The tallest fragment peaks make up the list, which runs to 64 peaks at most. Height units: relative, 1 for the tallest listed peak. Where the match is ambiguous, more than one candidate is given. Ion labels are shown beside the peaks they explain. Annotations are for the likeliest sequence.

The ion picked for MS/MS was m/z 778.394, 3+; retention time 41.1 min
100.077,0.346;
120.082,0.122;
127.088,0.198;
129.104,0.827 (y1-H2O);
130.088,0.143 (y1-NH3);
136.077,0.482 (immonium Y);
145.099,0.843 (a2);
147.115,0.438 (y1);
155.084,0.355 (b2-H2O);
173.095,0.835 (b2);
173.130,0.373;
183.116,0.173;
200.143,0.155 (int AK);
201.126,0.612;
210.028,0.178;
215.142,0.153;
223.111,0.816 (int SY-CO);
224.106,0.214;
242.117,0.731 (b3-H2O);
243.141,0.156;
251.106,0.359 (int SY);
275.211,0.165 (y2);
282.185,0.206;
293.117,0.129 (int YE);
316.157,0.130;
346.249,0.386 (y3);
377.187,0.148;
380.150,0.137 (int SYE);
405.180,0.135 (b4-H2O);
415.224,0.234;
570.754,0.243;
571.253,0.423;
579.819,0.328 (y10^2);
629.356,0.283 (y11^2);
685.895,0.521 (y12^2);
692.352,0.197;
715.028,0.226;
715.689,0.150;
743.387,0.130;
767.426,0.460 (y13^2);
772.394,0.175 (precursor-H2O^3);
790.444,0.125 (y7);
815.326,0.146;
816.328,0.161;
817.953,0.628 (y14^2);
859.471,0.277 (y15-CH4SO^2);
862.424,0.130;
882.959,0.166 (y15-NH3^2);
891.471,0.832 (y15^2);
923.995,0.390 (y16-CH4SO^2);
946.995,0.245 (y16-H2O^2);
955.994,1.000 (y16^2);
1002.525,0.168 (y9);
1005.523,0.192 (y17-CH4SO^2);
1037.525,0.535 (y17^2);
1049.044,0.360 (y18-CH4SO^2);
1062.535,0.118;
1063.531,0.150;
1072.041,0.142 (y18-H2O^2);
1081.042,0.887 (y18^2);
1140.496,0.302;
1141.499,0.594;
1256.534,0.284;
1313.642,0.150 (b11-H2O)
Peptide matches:
1. ATSYEM[+15.9949]TYIVRPDLESDAKK (prob. 0.99)
PTMs: oxidation on M6
Elemental formula: C101H161N25O36S
Matched intensity: 69%
Bond coverage: 14 of 19
Residues the ladder does not order: A1-T2, P12-D13, L14-D17

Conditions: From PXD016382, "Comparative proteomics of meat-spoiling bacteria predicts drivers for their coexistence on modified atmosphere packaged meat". The sample: material: bacterial cells; medium: meat simulation medium; time: exponential growth phase. Digestion: trypsin. Mass spectrometer: Q Exactive HF-X. Fragmentation method: HCD.